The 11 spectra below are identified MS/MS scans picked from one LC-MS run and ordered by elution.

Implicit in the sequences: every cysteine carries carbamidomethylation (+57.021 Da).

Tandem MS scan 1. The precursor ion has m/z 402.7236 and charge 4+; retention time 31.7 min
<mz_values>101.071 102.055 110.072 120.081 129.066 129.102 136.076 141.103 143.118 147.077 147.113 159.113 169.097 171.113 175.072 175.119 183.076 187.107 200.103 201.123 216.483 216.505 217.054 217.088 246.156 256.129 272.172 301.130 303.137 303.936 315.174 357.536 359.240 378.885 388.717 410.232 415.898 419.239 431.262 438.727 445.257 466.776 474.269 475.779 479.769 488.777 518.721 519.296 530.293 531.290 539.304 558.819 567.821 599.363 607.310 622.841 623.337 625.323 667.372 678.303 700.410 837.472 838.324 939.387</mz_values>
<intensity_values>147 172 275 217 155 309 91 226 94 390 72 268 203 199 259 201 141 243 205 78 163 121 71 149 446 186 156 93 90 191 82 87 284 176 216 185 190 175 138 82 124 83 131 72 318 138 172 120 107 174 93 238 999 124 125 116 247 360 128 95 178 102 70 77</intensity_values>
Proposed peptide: THRRPGAISTGDIAR
Posterior probability: 99%
Monoisotopic mass: 1606.8652 Da; Precursor error: +0.1 ppm; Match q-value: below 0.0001
Fragment matches: {"H immonium": 110.072, "y(1)+": 175.119, "y(2)+": 246.156, "y(3)+": 359.240, "b(7)++": 388.717, "b(8)++": 445.257, "y(4)+": 474.269, "b(9)-H2O++": 479.769, "b(9)++": 488.777, "b(10)-H2O++": 530.293, "y(5)+": 531.290, "b(10)++": 539.304, "b(12)++": 625.323}

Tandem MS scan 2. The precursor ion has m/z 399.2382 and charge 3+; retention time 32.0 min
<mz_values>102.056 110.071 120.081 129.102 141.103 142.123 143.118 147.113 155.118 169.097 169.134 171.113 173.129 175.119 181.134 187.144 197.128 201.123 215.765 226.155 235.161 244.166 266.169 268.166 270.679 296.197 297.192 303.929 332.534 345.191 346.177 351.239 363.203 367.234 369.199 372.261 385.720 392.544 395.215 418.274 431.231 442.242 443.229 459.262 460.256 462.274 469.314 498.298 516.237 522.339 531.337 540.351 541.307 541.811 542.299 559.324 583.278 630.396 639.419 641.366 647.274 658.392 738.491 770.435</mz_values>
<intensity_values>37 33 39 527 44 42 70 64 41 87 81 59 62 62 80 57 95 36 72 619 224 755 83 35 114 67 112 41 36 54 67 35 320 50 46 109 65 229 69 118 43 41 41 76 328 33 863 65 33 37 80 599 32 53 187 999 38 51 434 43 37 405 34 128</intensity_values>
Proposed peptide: LSPKPCKIPR
Posterior probability: 90%
Monoisotopic mass: 1194.6907 Da; Precursor error: +1.7 ppm; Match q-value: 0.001
Fragment matches: {"a(2)+": 173.129, "y(1)+": 175.119, "b(2)+": 201.123, "y(8)+++": 332.534, "y(6)++": 385.720, "y(8)++": 498.298, "y(9)++": 541.811, "y(6)+": 770.435}

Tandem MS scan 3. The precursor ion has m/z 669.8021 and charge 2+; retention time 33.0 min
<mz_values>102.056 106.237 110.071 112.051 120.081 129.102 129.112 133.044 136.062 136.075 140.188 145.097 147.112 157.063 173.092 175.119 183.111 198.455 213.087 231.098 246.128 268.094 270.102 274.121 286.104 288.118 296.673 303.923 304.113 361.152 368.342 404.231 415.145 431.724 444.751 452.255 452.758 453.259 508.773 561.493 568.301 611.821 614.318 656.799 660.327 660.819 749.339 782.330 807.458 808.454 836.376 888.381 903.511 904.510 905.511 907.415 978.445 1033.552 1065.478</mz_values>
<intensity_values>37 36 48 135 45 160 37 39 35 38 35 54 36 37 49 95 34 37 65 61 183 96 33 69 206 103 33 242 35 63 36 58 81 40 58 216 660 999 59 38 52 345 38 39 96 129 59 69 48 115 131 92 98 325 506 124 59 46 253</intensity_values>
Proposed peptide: CLSAASGTESAER
Posterior probability: 99%
Monoisotopic mass: 1337.5881 Da; Precursor error: +1.1 ppm; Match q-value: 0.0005
Fragment matches: {"E immonium": 102.056, "R immonium": 129.112, "a(1)+": 133.044, "y(1)+": 175.119, "a(2)+": 246.128, "b(2)+": 274.121, "b(3)+": 361.152, "y(7)+": 749.339, "y(8)+": 836.376, "y(9)+": 907.415, "y(10)+": 978.445, "y(11)+": 1065.478}

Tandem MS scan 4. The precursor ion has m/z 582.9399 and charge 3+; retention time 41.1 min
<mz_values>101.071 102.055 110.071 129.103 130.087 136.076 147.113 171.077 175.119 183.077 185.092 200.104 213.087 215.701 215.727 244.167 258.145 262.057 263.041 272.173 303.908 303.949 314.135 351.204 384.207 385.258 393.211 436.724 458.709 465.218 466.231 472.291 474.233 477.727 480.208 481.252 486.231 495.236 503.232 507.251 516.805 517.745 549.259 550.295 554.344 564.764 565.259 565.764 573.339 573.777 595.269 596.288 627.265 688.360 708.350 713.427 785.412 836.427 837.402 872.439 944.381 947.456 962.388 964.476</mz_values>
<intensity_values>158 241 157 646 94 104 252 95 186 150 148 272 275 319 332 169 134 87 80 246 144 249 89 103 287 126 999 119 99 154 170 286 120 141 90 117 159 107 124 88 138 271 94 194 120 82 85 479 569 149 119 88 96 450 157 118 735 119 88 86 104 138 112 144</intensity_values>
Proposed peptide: EKEEEETSPDTSIPR
Posterior probability: 99%
Monoisotopic mass: 1745.7956 Da; Precursor error: +1.3 ppm; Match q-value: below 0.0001
Fragment matches: {"a(1)+": 102.055, "y(1)+": 175.119, "b(3)-H2O++": 185.092, "b(2)+": 258.145, "y(2)+": 272.173, "b(5)-H2O++": 314.135, "y(7)-H2O++": 384.207, "y(3)+": 385.258, "y(7)++": 393.211, "y(8)++": 436.724, "y(4)+": 472.291, "y(5)+": 573.339, "b(5)-H2O+": 627.265, "y(6)+": 688.360, "y(7)+": 785.412, "y(8)+": 872.439, "b(8)-H2O+": 944.381, "b(8)+": 962.388}

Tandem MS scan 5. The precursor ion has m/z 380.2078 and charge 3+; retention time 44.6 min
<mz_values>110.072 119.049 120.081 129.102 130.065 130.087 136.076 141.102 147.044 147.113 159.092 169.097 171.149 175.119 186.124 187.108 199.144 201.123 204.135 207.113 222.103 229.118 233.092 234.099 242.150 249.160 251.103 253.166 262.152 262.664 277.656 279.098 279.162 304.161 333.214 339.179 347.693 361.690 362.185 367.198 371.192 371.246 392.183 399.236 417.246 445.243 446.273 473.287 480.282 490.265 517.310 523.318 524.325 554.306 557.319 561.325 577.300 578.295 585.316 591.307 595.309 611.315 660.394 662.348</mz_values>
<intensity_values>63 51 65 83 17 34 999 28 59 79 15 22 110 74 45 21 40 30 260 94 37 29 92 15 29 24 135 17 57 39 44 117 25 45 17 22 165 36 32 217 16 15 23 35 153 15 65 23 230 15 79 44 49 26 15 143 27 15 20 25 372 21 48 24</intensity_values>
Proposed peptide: LREWHLER
Posterior probability: 90%
Monoisotopic mass: 1137.6043 Da; Precursor error: -2.4 ppm; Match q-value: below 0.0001
Fragment matches: {"H immonium": 110.072, "W immonium": 159.092, "y(1)+": 175.119, "b(2)-NH3+": 253.166, "y(4)++": 277.656, "y(2)+": 304.161, "b(5)++": 361.690, "y(5)-NH3++": 362.185, "b(3)+": 399.236, "y(3)+": 417.246, "y(4)+": 554.306, "a(4)+": 557.319, "b(4)+": 585.316}

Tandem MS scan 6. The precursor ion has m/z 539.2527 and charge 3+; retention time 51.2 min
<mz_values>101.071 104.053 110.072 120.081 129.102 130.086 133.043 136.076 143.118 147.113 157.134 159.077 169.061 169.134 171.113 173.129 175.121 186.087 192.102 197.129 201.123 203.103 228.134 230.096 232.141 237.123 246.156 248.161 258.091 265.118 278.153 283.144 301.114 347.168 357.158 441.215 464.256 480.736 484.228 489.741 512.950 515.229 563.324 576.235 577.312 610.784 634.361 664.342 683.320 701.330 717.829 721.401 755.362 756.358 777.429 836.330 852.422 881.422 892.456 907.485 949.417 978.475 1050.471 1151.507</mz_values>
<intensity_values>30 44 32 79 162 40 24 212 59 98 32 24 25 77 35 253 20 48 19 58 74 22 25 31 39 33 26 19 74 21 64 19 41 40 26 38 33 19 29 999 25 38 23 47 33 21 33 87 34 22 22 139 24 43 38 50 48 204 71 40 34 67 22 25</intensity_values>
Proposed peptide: TVYTTTLDYNCHK
Posterior probability: 99%
Monoisotopic mass: 1614.7348 Da; Precursor error: +0.9 ppm; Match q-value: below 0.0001
Fragment matches: {"H immonium": 110.072, "y(1)-H2O+": 129.102, "y(1)-NH3+": 130.086, "C(cam) immonium": 133.043, "Y immonium": 136.076, "y(1)+": 147.113, "a(2)+": 173.129, "b(2)+": 201.123, "y(6)+": 836.330, "y(7)+": 949.417, "y(8)+": 1050.471, "y(9)+": 1151.507}
Further peaks fit a co-eluting peptide: VPCSAVSVMK/2 at m/z 539.28, with b(2)+ 197.129, y(2)+ 278.153, b(3)+ 357.158, y(4)+ 464.256, b(5)+ 515.229, y(5)+ 563.324, y(6)+ 634.361, b(7)+ 701.330, y(8)+ 881.422, y(9)+ 978.475

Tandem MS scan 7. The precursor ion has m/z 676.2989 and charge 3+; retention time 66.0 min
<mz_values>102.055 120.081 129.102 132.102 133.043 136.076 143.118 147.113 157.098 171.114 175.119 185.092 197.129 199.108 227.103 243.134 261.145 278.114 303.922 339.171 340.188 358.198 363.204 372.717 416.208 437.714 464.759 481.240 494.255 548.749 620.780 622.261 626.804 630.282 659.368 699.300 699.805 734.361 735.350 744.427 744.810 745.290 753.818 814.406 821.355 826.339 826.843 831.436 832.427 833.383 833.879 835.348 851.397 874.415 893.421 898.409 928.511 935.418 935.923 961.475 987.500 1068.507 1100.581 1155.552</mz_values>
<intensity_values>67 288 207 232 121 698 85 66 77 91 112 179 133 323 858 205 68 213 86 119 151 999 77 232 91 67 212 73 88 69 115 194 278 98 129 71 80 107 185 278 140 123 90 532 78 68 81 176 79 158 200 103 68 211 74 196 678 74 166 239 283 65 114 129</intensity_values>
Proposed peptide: NNKNHCGIASYCSYPEI
Posterior probability: 90%
Monoisotopic mass: 2025.8673 Da; Precursor error: +3.7 ppm; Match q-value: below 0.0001
Fragment matches: {"E immonium": 102.055, "y(1)+": 132.102, "C(cam) immonium": 133.043, "Y immonium": 136.076, "y(2)-H2O+": 243.134, "y(2)+": 261.145, "y(3)-H2O+": 340.188, "y(3)+": 358.198, "b(10)++": 548.749, "b(11)++": 630.282, "b(13)-H2O++": 744.810, "b(13)++": 753.818, "b(14)-H2O++": 826.339, "b(14)-H2O++ isotope": 826.843, "b(14)++": 835.348}
Further peaks fit a co-eluting peptide: VPSGLYLGTCER/2 at m/z 676.34, with y(1)+ 175.119, b(2)+ 197.129, y(5)+ 622.261, y(6)+ 735.350, y(7)+ 898.409, y(10)+ 1155.552

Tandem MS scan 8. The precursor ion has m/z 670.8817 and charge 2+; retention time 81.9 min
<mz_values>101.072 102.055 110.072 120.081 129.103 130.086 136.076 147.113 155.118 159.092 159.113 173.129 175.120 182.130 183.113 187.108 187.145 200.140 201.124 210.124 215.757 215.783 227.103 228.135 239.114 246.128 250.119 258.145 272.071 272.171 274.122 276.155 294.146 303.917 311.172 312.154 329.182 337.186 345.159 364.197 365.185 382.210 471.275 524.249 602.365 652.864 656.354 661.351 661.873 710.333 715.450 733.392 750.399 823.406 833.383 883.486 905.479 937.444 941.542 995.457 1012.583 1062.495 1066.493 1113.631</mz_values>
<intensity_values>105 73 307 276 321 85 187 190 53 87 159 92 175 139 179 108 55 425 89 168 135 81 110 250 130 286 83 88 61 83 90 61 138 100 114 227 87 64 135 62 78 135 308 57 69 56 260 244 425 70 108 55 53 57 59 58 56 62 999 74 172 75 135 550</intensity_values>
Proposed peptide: QVTAPELNSIIR
Posterior probability: 99%
Monoisotopic mass: 1339.7460 Da; Precursor error: +2.1 ppm; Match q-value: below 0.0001
Fragment matches: {"a(1)+": 101.072, "E immonium": 102.055, "internal VT-CO": 173.129, "y(1)+": 175.120, "internal VT-H2O": 183.113, "a(2)+": 200.140, "internal VT": 201.124, "b(2)-H2O+": 210.124, "internal PE": 227.103, "b(2)+": 228.135, "b(3)-H2O+": 311.172, "b(3)-NH3+": 312.154, "b(3)+": 329.182, "b(4)-H2O+": 382.210, "y(8)++": 471.275, "y(5)+": 602.365, "prec-H2O++": 661.873, "y(6)+": 715.450, "y(8)+": 941.542, "y(9)+": 1012.583, "y(10)+": 1113.631}

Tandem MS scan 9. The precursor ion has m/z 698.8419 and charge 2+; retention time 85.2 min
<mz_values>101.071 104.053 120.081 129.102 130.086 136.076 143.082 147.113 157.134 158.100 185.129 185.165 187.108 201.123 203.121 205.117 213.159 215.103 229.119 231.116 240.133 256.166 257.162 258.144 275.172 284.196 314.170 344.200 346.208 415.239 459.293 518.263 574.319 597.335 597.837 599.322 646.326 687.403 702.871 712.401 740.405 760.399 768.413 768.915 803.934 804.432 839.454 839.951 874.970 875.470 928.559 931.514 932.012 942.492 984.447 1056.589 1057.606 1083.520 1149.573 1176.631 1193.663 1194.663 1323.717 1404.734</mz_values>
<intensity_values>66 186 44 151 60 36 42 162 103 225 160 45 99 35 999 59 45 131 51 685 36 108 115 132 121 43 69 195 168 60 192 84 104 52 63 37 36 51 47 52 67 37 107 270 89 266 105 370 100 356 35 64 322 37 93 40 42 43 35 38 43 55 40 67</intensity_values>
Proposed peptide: DVVVSYYNFYK
Posterior probability: 90%
Monoisotopic mass: 1395.6711 Da; Precursor error: -1.3 ppm; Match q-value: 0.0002
Fragment matches: {"F immonium": 120.081, "y(1)-H2O+": 129.102, "y(1)-NH3+": 130.086, "Y immonium": 136.076, "y(1)+": 147.113, "a(2)+": 187.108, "b(2)+": 215.103, "b(3)+": 314.170, "y(7)+": 984.447, "y(8)+": 1083.520}
Further peaks fit a co-eluting peptide: MVLAAAGGVEHQQLLDLAQK/3 at m/z 698.05, with b(2)+ 231.116, y(2)+ 275.172, b(3)+ 344.200, y(3)+ 346.208, b(4)+ 415.239, y(4)+ 459.293, y(5)+ 574.319, y(6)+ 687.403, y(10)+ 1193.663

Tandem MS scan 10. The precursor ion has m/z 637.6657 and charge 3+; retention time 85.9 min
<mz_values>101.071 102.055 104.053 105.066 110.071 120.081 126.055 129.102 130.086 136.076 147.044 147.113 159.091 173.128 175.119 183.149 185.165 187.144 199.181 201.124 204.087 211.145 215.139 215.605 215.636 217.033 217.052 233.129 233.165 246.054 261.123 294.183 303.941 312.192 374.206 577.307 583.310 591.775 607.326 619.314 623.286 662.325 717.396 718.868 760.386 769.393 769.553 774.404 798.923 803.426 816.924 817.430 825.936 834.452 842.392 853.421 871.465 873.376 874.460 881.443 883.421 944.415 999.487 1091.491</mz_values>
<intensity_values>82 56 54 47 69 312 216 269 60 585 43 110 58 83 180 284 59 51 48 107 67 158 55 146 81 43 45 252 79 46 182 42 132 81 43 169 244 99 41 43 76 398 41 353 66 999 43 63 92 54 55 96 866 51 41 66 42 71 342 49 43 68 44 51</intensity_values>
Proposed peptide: YPLTISQMQIEEFRR
Posterior probability: 99%
Monoisotopic mass: 1909.9720 Da; Precursor error: +1.7 ppm; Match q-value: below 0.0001
Fragment matches: {"Q immonium": 101.071, "E immonium": 102.055, "M immonium": 104.053, "F immonium": 120.081, "Y immonium": 136.076, "internal IS-CO": 173.128, "y(1)+": 175.119, "internal PL-CO": 183.149, "internal LT-CO": 187.144, "internal IS": 201.124, "internal PL": 211.145, "internal LT": 215.139, "a(2)+": 233.129, "b(2)+": 261.123, "internal PLT-H2O": 294.183, "internal PLT": 312.192, "b(3)+": 374.206, "y(14)+++": 583.310, "y(4)+": 607.326, "y(10)++": 662.325, "y(11)++": 718.868, "y(12)-H2O++": 760.386, "y(12)++": 769.393, "b(7)+": 803.426, "y(13)-H2O++": 816.924, "y(13)-NH3++": 817.430, "y(13)++": 825.936, "y(14)++": 874.460}

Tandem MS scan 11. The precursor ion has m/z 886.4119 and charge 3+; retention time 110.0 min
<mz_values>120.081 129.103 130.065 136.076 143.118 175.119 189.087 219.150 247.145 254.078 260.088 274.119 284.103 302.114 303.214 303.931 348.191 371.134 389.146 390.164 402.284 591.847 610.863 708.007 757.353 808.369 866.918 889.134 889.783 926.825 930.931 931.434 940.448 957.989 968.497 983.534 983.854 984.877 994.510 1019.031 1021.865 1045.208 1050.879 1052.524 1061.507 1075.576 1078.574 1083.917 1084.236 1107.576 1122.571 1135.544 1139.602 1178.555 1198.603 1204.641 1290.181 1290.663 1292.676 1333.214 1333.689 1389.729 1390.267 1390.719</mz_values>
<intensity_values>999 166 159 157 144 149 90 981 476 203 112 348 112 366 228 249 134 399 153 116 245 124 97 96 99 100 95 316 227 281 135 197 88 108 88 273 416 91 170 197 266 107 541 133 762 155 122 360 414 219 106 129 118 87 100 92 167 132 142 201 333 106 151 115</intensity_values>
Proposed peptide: DWSFPYEYNYGLQGGMAFLDKR
Posterior probability: 90%
Monoisotopic mass: 2656.2057 Da; Precursor error: +3.1 ppm; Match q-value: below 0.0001
Fragment matches: {"F immonium": 120.081, "Y immonium": 136.076, "y(1)+": 175.119, "a(2)+": 274.119, "b(2)-H2O+": 284.103, "b(2)+": 302.114, "y(2)+": 303.214, "b(3)-H2O+": 371.134, "b(3)+": 389.146, "internal PYE": 390.164, "y(15)++": 866.918, "y(16)++": 931.434, "y(9)+": 994.510, "y(18)++": 1061.507, "y(10)+": 1122.571, "y(20)++": 1178.555, "y(12)+": 1292.676}

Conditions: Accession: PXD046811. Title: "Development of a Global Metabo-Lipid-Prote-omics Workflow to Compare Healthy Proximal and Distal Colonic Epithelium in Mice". Organism: Mus musculus. Recorded for this sample: genotype: wild type; health: healthy. Proteins were digested with trypsin. Fragmentation was carried out by HCD, with Q Exactive HF-X as the instrument.